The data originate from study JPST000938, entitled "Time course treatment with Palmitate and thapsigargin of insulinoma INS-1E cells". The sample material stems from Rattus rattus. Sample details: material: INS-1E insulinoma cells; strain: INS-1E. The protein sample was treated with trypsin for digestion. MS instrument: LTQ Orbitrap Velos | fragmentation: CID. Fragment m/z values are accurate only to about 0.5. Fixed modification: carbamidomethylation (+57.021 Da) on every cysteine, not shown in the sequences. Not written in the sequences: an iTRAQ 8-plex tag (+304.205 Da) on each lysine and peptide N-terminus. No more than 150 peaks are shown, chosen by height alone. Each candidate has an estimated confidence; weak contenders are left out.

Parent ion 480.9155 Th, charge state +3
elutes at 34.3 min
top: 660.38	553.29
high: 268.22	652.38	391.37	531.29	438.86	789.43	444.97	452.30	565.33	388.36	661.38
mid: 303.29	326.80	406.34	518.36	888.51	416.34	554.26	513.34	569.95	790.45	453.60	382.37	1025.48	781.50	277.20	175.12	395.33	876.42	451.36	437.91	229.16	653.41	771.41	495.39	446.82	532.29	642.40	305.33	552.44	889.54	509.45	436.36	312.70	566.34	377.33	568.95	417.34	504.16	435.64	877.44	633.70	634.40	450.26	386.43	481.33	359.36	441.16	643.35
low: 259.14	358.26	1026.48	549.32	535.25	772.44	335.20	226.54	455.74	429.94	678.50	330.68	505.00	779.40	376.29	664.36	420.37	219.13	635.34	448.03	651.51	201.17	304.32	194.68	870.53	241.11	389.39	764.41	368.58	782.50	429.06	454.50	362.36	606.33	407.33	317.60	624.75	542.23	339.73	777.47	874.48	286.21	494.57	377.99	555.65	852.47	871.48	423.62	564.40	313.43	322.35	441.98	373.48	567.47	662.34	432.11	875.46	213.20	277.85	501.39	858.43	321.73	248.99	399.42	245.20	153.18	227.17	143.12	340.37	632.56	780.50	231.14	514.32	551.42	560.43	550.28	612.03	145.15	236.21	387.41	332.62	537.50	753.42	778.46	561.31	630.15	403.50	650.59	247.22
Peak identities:
660.38,y(5)
553.29,b(2)
652.38,b(3)
391.37,b(4)++
531.29,y(4)
789.43,y(6)
444.97,y(7)++
661.38,y(5) M+1
303.29,y(2)
326.80,b(3)++
406.34,b(1)
518.36,y(8)++
888.51,y(7)
416.34,y(3)
554.26,b(2) M+1
513.34,b(6)++ or y(4)-H2O
569.95,b(7)++
790.45,y(6) M+1
382.37,b(4)-H2O++
1025.48,b(6)
781.50,b(4)
277.20,b(2)++
175.12,y(1)
395.33,y(6)++
653.41,b(3) M+1
771.41,y(6)-H2O
446.82,b(5)-H2O++
532.29,y(4) M+1
889.54,y(7) M+1
417.34,y(3) M+1
1026.48,b(6) M+1
782.50,b(4) M+1
407.33,b(1) M+1
Top candidate: TM(ox)VEEDLQR (0.99)
PTMs: oxidation on M2 | Bond coverage: 8 of 8 | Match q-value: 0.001 | Source protein: Golgin A3 (Golga3, D3ZLD5) | Protein positions: 660-668